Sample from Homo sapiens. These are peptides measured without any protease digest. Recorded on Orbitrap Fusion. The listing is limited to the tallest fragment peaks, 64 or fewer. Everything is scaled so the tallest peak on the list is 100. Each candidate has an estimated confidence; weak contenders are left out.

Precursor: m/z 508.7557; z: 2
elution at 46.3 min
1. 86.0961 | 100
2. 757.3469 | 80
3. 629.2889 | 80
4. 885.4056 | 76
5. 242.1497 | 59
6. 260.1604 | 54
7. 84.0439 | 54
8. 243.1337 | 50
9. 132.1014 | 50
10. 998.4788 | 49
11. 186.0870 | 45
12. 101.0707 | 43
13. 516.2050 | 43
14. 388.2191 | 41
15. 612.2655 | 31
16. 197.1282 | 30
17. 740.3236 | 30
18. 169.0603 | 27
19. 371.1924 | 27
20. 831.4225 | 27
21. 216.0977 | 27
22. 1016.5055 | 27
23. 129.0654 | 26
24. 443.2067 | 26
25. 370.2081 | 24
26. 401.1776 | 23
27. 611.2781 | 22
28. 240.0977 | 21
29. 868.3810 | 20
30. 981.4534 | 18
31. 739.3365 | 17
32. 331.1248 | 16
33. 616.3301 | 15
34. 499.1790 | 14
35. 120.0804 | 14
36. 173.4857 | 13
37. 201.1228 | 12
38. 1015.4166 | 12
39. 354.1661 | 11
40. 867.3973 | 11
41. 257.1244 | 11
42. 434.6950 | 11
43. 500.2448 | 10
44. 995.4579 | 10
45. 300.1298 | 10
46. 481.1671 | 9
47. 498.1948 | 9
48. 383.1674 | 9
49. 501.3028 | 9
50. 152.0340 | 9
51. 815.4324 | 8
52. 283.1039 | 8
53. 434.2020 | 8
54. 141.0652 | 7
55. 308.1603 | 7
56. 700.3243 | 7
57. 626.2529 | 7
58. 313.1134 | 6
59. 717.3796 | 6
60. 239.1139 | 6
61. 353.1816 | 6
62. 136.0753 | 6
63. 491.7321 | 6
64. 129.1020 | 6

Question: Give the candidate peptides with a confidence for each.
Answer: GQNTDIQQI (0.99)

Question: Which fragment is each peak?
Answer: 84.04 (imm(Q-NH3)), 86.10 (imm(L/I)), 101.07 (imm(Q)), 132.10 (y1), 169.06 (b2-NH3), 186.09 (b2), 216.10 (int. NT), 242.15 (y2-H2O), 243.13 (y2-NH3), 257.12 (int. QQ), 260.16 (y2), 283.10 (b3-NH3), 300.13 (b3), 313.11 (int. NTD-H2O), 331.12 (int. NTD), 370.21 (y3-H2O), 371.19 (y3-NH3), 383.17 (b4-H2O), 388.22 (y3), 401.18 (b4), 498.19 (b5-H2O), 499.18 (b5-NH3), 500.24 (p-NH3 2+), 501.30 (y4), 516.21 (b5), 611.28 (b6-H2O), 612.27 (b6-NH3), 616.33 (y5), 629.29 (b6), 717.38 (y6), 739.34 (b7-H2O), 740.32 (b7-NH3), 757.35 (b7), 831.42 (y7), 867.40 (b8-H2O), 868.38 (b8-NH3), 885.41 (b8), 1016.51 (p)

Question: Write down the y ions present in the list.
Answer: y1, y2, y3, y4, y5, y6 and y7.